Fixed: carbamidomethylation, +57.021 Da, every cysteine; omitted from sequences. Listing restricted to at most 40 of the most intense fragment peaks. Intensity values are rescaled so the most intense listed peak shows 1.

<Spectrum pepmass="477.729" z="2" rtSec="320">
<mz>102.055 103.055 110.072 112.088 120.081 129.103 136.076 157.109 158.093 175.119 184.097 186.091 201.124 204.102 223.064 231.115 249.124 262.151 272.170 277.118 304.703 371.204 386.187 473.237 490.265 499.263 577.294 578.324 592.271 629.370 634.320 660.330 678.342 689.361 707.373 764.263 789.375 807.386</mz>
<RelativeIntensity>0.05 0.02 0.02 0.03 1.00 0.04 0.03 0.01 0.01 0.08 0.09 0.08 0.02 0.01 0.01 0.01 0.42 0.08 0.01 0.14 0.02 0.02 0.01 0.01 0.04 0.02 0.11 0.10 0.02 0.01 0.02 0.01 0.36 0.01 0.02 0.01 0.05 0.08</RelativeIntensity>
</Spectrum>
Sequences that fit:
1) FETSK[+100.0160]SR - 0.90
PTMs: succinylation on K5
Elemental formula: C40H63N11O16
Source protein: Non-selective voltage-gated ion channel VDAC1 (Vdac1, Q60932)
Measured neutral mass: 953.443 Da
Order taken from the database: none
Fragment assignments:
102.055 → immonium E
112.088 → immonium R-NH3
120.081 → immonium F
157.109 → y1-H2O
158.093 → y1-NH3
175.119 → y1
249.124 → a2
262.151 → y2
277.118 → b2
473.237 → y3-NH3
490.265 → y3
577.294 → y4
660.330 → y5-H2O
678.342 → y5
789.375 → y6-H2O
807.386 → y6

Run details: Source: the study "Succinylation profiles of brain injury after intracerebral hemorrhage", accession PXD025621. The material is from Mus musculus. Experimental condition: strain: C57BL/6; material: brain tissue; treatment: sham (saline injection); time: 3 days after surgery; extract: succinyllysine-enriched peptides. Proteins were subjected to digestion with trypsin. Spectra from Q Exactive HF, fragmentation method HCD.